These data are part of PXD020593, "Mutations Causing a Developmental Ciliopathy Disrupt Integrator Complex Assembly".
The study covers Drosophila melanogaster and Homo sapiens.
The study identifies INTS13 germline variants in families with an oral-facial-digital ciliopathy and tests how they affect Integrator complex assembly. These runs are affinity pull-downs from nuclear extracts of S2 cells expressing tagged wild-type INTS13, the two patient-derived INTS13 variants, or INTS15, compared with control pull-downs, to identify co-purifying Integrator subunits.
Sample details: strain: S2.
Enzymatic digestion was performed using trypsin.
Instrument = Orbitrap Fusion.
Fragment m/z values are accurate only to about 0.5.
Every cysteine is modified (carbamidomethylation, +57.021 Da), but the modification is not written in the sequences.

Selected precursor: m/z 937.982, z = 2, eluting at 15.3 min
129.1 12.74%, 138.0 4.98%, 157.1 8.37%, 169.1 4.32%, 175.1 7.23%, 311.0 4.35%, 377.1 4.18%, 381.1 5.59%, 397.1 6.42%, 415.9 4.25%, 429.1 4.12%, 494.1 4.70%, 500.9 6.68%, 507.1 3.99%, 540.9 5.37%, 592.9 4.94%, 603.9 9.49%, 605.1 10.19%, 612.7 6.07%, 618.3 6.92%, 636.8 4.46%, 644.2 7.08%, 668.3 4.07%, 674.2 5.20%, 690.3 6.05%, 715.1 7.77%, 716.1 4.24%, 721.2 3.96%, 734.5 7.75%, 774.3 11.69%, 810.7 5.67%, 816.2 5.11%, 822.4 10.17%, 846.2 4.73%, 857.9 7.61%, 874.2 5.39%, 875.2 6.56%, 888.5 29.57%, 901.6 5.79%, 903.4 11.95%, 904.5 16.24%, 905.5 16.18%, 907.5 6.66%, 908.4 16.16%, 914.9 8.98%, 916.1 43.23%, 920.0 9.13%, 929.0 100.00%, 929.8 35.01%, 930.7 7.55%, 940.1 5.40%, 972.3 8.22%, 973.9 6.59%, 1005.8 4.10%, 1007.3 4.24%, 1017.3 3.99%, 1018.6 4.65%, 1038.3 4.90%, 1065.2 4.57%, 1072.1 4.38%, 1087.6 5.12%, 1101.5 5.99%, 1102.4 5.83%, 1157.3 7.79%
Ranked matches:
  RPTASATTADETQVLTGR [0.90]
Mods: none
Theoretical neutral mass: 1873.9494 Da
Intensity explained: 30%
Cleavages seen: 5 of 17
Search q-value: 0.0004
Neutral mass: 1873.949 Da
Identified fragments:
175.1,y1
774.3,y7
903.4,y8
1018.6,y9
972.3,b10
1101.5,b11
822.4,b16^2
157.1,y1-18
668.3,b7-17
129.1,a1
929.0,prec-18^2